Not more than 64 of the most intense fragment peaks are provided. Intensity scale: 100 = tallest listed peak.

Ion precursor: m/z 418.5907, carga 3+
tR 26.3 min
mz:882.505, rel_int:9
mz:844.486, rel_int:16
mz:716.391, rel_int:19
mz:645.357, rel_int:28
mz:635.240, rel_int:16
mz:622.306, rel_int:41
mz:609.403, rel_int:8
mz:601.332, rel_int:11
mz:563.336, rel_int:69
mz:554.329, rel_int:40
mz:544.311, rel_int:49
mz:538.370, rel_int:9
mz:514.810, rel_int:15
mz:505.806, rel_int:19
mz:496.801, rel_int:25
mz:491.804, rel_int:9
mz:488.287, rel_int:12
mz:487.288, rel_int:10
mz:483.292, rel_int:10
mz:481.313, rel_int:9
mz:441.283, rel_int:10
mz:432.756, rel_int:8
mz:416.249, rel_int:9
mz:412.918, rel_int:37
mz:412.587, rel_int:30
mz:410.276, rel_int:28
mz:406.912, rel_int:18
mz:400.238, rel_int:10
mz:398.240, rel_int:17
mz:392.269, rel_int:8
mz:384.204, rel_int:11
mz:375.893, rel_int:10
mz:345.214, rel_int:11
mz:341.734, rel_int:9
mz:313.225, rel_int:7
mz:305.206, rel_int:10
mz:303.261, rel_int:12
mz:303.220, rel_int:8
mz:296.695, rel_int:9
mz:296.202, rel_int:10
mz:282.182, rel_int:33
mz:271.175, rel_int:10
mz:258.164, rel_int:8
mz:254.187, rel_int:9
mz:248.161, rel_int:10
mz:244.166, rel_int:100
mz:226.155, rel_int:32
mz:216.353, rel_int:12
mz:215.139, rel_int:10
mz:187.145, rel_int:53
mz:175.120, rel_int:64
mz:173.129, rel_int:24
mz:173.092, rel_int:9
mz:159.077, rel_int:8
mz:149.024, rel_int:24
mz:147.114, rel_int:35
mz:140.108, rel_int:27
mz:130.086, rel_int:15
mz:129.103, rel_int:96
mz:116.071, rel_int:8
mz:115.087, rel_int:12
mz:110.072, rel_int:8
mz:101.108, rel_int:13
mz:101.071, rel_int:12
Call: KPK[+56.0262]KATGAATPK
Confidence: tentative
Runners-up: K[+56.0262]PKKATGAATPK, doubtful
Protein: Histone H1.4 (H1-4, P10412)
Protein positions: 137-148
Observed mass: 1252.750 Da
Fragment assignments (best match): 101.108 a1, 129.103 y1-H2O, 130.086 y1-NH3, 147.114 y1, 159.077 int(TG), 173.092 int(AT), 226.155 b2, 244.166 y2, 254.187 int(PK[+56.0262]-CO), 282.182 int(PK[+56.0262]), 296.202 b5-H2O²⁺, 296.695 b5-NH3²⁺, 305.206 b5²⁺, 313.225 int(K[+56.0262]K), 345.214 y3, 375.893 y11³⁺, 392.269 b3-H2O, 398.240 y4-H2O, 410.276 b3, 412.587 precursor-H2O³⁺, 412.918 precursor-NH3³⁺, 416.249 y4, 481.313 int(PK[+56.0262]KA), 487.288 y5, 496.801 b10-H2O²⁺, 505.806 b10²⁺, 514.810 y10²⁺, 538.370 b4, 544.311 y6, 554.329 b11²⁺, 563.336 y11²⁺, 609.403 b5, 645.357 y7, 716.391 y8, 844.486 y9

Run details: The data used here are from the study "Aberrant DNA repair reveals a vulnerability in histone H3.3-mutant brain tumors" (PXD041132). The origin of the sample is Homo sapiens. Sample conditions: strain: U2OS; material: cells (histone gel bands from total extract). The digest was prepared with trypsin. Which instrument and fragmentation? Q Exactive HF and HCD.